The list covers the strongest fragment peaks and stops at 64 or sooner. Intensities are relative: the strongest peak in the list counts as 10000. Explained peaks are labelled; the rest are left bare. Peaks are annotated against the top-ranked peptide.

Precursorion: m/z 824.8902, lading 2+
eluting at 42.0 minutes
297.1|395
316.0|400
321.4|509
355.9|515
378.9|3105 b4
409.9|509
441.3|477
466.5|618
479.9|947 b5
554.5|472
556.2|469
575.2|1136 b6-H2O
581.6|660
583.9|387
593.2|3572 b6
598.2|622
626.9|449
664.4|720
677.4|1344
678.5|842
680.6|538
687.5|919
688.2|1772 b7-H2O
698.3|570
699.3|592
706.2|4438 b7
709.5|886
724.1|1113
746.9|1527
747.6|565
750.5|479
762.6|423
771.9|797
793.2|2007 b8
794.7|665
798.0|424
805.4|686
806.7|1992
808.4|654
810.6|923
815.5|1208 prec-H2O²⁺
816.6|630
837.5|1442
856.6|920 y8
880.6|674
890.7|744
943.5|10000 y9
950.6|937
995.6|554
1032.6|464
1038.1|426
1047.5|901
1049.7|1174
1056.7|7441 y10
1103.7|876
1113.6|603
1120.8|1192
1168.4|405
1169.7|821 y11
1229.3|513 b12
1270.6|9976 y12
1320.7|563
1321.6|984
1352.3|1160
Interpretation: GGC[Trioxidation]ITLISSEGYVSSK - 85%
Formula: C68H113N17O28S
Calculated mass: 1647.7662 Da

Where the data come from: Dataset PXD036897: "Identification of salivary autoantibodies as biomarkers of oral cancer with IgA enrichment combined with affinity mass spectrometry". The sample under study is from Homo sapiens. Sample details: run type: fraction series; strain: OECM-1 and SCC4 cell lysate (mixed); material: antigens immunoprecipitated with salivary IgA; treatment: pull-down with pooled salivary IgA (peptide M beads); extract: SDS-PAGE in-gel tryptic digest; fraction: gel slice 04. Cleavage enzyme: trypsin. Instrument and fragmentation method: LTQ Orbitrap XL, CID. Fragments were measured at unit resolution, so match them within 0.5 m/z.